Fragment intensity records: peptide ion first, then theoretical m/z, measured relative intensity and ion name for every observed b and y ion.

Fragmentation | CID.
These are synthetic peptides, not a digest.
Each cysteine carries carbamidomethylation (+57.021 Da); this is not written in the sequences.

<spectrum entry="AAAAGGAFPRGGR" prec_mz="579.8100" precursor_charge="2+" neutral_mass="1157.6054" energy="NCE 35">
<mz_values>175.119 214.119 232.140 285.156 289.162 342.177 345.196 399.199 409.225 437.736 445.263 464.243 470.236 473.254 492.754 508.773 542.316 544.291 617.304 689.384 714.357 760.421 817.443 870.458 874.464 927.480 945.501 984.501 1016.538 1087.576</mz_values>
<intensity_values>11 35 3 10 31 6 17 21 23 37 18 10 29 42 4 100 48 43 12 20 5 9 15 33 45 5 12 37 4 1</intensity_values>
<ann>"y1" "b3" "y2" "b4" "y3" "b5" "y6++" "b6" "y8++" "y9++" "y4" "b11++" "b7" "y10++" "b12++" "y11++" "y5" "y12++" "b8" "y6" "b9" "y7" "y8" "b10" "y9" "b11" "y10" "b12" "y11" "y12"</ann>
</spectrum>

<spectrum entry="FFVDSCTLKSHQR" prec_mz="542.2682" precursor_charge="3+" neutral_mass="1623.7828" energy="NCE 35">
<mz_values>152.092 175.119 295.144 303.178 328.185 394.213 435.251 440.236 509.239 515.267 527.268 558.783 593.284 596.271 616.296 655.363 661.814 665.830 739.364 756.302 768.448 857.350 869.495 970.434 1029.526 1098.529 1116.558 1185.561 1231.585 1322.620</mz_values>
<intensity_values>1 1 12 1 1 2 1 1 1 2 3 7 1 1 24 1 1 100 10 1 1 1 1 1 1 1 1 1 1 1</intensity_values>
<ann>"y2++" "y1" "b2" "y2" "y5++" "b3" "y7++" "y3" "b4" "y8++" "y4" "y9++" "b10++" "b5" "y10++" "y5" "b11++" "y11++" "y12++" "b6" "y6" "b7" "y7" "b8" "y8" "b9" "y9" "b10" "y10" "b11"</ann>
</spectrum>

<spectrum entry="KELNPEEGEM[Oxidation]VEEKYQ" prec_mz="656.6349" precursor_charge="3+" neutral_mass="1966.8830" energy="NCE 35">
<mz_values>258.145 284.142 291.666 310.140 348.664 356.187 371.229 398.198 438.235 449.219 471.715 485.272 513.741 536.237 564.747 567.277 582.325 587.258 629.269 636.792 696.320 701.314 711.367 742.316 765.835 795.388 799.338 829.883 840.410 855.880 897.431 911.414 920.401 942.424 1026.474 1071.466 1128.488 1173.509 1257.530 1272.578 1401.620 1530.663</mz_values>
<intensity_values>1 1 1 8 1 2 2 5 9 1 15 13 5 2 8 22 1 29 9 49 38 23 3 27 18 18 4 44 6 1 3 100 2 4 9 1 1 3 1 1 1 1</intensity_values>
<ann>"b2" "y4++" "b5++" "y2" "y5++" "b6++" "b3" "y6++" "y3" "b8++" "y7++" "b4" "b9++" "y8++" "y9++" "y4" "b5" "b10++" "y10++" "b11++" "y5" "b12++" "b6" "y12++" "b13++" "y6" "y13++" "b14++" "b7" "y14++" "b8" "b15++" "y15++" "y7" "b9" "y8" "y9" "b10" "y10" "b11" "b12" "b13"</ann>
</spectrum>

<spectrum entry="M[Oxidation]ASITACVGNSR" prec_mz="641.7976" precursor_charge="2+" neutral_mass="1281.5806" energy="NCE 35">
<mz_values>219.080 262.151 306.112 376.194 382.179 419.196 432.703 433.215 489.245 520.244 532.284 568.280 591.281 692.314 751.311 763.352 850.380 864.399 907.401 977.483 1021.444 1064.515 1108.476 1135.552</mz_values>
<intensity_values>23 8 8 10 4 13 2 47 1 17 27 3 15 47 6 45 17 100 5 31 8 31 2 4</intensity_values>
<ann>"b2" "y2" "b3" "y3" "y7++" "b4" "y8++" "y4" "y9++" "b5" "y5" "y11++" "b6" "y6" "b7" "y7" "b8" "y8" "b9" "y9" "b10" "y10" "b11" "y11"</ann>
</spectrum>

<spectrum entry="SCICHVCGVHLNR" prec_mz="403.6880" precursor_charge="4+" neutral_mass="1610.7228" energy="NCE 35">
<mz_values>145.085 175.119 180.440 232.470 248.070 270.156 289.162 318.836 329.625 348.201 364.522 379.160 404.169 417.866 428.216 441.863 455.561 459.175 477.751 487.686 508.904 521.185 537.220 539.305 546.280 605.749 626.295 638.373 658.244 662.291 695.395 719.313 757.312 855.425 917.343 954.494 974.364 1073.432</mz_values>
<intensity_values>1 3 1 1 8 3 2 1 1 6 7 1 1 22 4 1 100 1 3 1 14 1 1 2 12 2 3 1 1 1 1 1 1 1 1 1 1 1</intensity_values>
<ann>"y2++" "y1" "y4+++" "y6+++" "b2" "y4++" "y2" "y8+++" "b5++" "y6++" "y9+++" "b6++" "b10+++" "y10+++" "y7++" "b11+++" "y11+++" "b7++" "y8++" "b8++" "y12+++" "b4" "b9++" "y4" "y9++" "b10++" "y10++" "y5" "b5" "b11++" "y6" "b12++" "b6" "y7" "b7" "y8" "b8" "b9"</ann>
</spectrum>

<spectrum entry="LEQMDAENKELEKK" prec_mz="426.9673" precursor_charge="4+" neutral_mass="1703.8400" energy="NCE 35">
<mz_values>135.422 138.108 147.113 173.116 202.629 216.131 243.134 259.171 275.208 296.843 323.692 339.857 363.536 371.193 387.740 401.879 404.250 488.245 502.233 509.282 517.334 530.242 531.259 544.801 594.764 602.314 617.260 646.377 651.306 667.835 688.297 715.827 731.864 774.472 779.875 796.385 817.340 888.515 931.383 1059.478 1188.520 1301.604</mz_values>
<intensity_values>1 1 2 1 1 4 36 10 9 7 1 2 88 17 2 6 5 100 6 20 4 2 19 33 6 46 19 2 2 17 3 2 1 1 1 1 1 1 1 1 1 1</intensity_values>
<ann>"y3+++" "y2++" "y1" "y4+++" "y3++" "y5+++" "b2" "y4++" "y2" "y7+++" "y5++" "y8+++" "y9+++" "b3" "y6++" "y10+++" "y3" "y12+++" "b4" "y8++" "y4" "b9++" "y13+++" "y9++" "b10++" "y10++" "b5" "y5" "b11++" "y11++" "b6" "b12++" "y12++" "y6" "b13++" "y13++" "b7" "y7" "b8" "b9" "b10" "b11"</ann>
</spectrum>

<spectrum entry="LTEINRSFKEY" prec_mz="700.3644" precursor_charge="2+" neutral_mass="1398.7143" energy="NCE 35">
<mz_values>215.139 311.124 337.163 344.182 364.208 415.214 439.219 457.266 472.235 481.259 528.777 545.306 571.309 586.287 593.299 609.828 643.822 673.319 727.410 814.442 829.420 943.463 961.510 1056.547 1089.605 1185.590 1218.648 1286.638</mz_values>
<intensity_values>2 2 1 3 1 1 7 2 1 1 3 6 1 3 12 100 12 3 6 5 3 13 26 6 20 5 1 1</intensity_values>
<ann>"b2" "y2" "y5++" "b3" "b6++" "y6++" "y3" "b4" "y7++" "b8++" "y8++" "b9++" "b5" "y4" "y9++" "b10++" "y10++" "y5" "b6" "b7" "y6" "y7" "b8" "y8" "b9" "y9" "b10" "y10"</ann>
</spectrum>